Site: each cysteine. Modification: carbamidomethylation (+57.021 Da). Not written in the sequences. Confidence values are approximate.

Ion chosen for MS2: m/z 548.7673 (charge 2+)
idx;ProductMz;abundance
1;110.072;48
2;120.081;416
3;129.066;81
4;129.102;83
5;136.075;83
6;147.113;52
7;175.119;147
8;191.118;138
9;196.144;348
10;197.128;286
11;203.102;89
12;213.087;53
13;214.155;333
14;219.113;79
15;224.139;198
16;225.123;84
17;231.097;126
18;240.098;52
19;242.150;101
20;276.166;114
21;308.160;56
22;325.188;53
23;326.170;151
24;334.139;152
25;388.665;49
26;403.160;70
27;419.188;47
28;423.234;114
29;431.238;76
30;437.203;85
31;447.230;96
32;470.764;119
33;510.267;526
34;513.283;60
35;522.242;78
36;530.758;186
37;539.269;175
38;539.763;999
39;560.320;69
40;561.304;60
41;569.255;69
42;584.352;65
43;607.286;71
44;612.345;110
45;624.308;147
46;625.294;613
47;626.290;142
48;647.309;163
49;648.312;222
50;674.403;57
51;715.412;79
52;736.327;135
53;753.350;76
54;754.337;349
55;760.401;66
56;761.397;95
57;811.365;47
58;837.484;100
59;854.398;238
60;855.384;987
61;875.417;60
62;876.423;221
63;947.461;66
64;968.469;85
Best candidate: QLTEN(deam)SFTR
Match confidence: 99%
Modified residues: deamidation on N5; Formula: C46H73N13O18; Calculated monoisotopic mass: 1095.5197 Da; Precursor error: +0.4 ppm; Matched intensity: 56%; Backbone bonds with an ion: 8 of 8; Protein match: DNA polymerase subunit gamma-2 (POLG2, Q9UHN1); Organism: Homo sapiens; Observed mass: 1095.520 Da
Fragment matches: 539.76 is p-H2O++, 855.38 is y(7), 625.29 is y(5), 510.27 is y(4), 120.08 is immonium F, 754.34 is y(6), 214.16 is a(2), 224.14 is b(2)-H2O, 326.17 is b(3)-NH3, 175.12 is y(1), 736.33 is y(6)-H2O, 231.10 is int TE, 276.17 is y(2), 423.23 is y(3), 242.15 is b(2), 203.10 is int TE-CO, 968.47 is y(8), 225.12 is b(2)-NH3, 607.29 is y(5)-H2O, 569.26 is b(5)-H2O, 213.09 is int TE-H2O, 325.19 is b(3)-H2O, 419.19 is y(7)-H2O++

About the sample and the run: Species sampled: Homo sapiens. Dissociation method: HCD.